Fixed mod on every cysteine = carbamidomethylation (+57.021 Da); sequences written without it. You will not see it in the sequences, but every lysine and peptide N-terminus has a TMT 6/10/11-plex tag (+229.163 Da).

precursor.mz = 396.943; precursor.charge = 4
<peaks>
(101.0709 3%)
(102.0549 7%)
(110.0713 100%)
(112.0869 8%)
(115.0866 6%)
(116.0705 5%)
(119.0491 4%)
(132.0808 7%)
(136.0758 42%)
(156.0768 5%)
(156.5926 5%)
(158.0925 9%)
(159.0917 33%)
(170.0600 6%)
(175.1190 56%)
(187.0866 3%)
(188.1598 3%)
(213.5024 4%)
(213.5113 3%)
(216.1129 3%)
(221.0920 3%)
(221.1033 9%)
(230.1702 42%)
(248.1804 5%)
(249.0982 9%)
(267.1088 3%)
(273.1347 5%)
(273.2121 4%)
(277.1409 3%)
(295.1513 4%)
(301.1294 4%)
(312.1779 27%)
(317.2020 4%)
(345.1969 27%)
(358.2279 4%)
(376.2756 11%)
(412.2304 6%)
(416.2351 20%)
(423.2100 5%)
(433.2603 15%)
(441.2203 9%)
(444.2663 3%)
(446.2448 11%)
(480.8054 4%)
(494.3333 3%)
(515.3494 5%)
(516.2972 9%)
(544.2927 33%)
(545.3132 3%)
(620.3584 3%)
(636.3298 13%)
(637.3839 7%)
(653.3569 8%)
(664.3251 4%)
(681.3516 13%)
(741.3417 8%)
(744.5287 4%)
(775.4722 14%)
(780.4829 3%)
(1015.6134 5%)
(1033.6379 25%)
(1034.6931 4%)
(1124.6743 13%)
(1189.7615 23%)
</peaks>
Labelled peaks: immonium Q 101.0709, immonium E 102.0549, immonium H 110.0713, immonium R-NH3 112.0869, immonium Y 136.0758, y2^2 156.5926, y1-NH3 158.0925, immonium W 159.0917, y1 175.1190, int. YG 221.0920, intact tag 230.1702, int. EH-H2O 249.0982, int. EH 267.1088, int. HY-CO 273.1347, y2-NH3 295.1513, int. HY 301.1294, y2 312.1779, a1 317.2020, b1 345.1969, b2 416.2351, y3-H2O 423.2100, y3 441.2203, a3 516.2972, b3 544.2927, a4 653.3569, b4-NH3 664.3251, b4 681.3516, y6 741.3417
Call: DAQHYGGWEHR (prob. 0.99)
Modified residues: only the fixed ones; Molecular formula: C67[13C]4H98N21[15N]O20; Intensity explained: 67%; Backbone bonds with an ion: 8 of 10; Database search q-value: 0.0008; Species: Homo sapiens; Precursor neutral mass: 1583.743 Da; Order not shown by the fragments: G6-W8

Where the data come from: The sample comes from Homo sapiens. Conditions of this sample: material: esophageal biopsy; multiplexed: Barrett's esophagus, paired adjacent normal and non-Barrett's control biopsies. Protein cleavage by trypsin. Instrument | Q Exactive HF-X. The peak lists were processed by MaxQuant, which moves fragments of known charge to their 1+ m/z.